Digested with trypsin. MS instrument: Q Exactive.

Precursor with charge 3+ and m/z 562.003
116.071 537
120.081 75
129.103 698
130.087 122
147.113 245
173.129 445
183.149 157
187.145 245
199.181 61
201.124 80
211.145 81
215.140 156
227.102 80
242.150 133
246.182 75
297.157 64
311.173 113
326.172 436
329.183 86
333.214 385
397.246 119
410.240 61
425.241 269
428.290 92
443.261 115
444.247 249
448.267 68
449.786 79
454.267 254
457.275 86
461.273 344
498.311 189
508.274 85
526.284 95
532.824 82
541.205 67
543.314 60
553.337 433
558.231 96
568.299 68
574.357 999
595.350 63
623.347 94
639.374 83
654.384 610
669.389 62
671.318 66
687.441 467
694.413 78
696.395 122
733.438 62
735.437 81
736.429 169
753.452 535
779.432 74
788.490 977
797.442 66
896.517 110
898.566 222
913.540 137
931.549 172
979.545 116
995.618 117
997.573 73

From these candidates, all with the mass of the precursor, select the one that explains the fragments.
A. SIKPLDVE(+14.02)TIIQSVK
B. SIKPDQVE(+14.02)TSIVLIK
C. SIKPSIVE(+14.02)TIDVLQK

Answer: A (SIKPLDVE(+14.02)TIIQSVK).

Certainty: strong
Peak annotations:
y1-H2O: 129.103
y1-NH3: 130.087
y1: 147.113
a2: 173.129
int(PL-CO): 183.149
int(TI-CO): 187.145
b2: 201.124
int(PL): 211.145
int(TI): 215.140
int(IQ): 242.150
y2: 246.182
int(IQS-H2O): 311.173
int(PLD): 326.172
int(IQS): 329.183
y3: 333.214
int(PLDV): 425.241
y4-H2O: 443.261
y4-NH3: 444.247
int(KPLD): 454.267
y8-H2O^2+: 457.275
y4: 461.273
int(PLDVE(+14.02)): 568.299
y5: 574.357
b6: 654.384
y12-H2O^2+: 669.389
y6: 687.441
y13-H2O^2+: 733.438
b7-H2O: 735.437
b7-NH3: 736.429
b7: 753.452
y7: 788.490
b8: 896.517
y8-H2O: 913.540
y8: 931.549
b9-H2O: 979.545